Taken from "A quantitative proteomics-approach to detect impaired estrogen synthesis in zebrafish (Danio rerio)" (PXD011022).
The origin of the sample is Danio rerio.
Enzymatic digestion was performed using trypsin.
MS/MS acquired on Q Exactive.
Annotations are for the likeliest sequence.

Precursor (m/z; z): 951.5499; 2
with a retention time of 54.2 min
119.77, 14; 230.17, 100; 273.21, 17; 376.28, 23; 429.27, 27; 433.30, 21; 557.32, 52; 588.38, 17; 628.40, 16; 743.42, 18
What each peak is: 376.28 -> y1; 433.30 -> y2; 429.27 -> b2; 557.32 -> b3; 743.42 -> b5; 273.21 -> a1; 230.17 -> tag ion
ID: (tmt)-AQQVSQGLDVLTGK(tmt) (highly likely)
Calculated monoisotopic mass: 1901.0988 Da
Explained intensity: 85%
Backbone bonds with an ion: 5 of 13
Taxon: Danio rerio
Observed mass: 1901.085 Da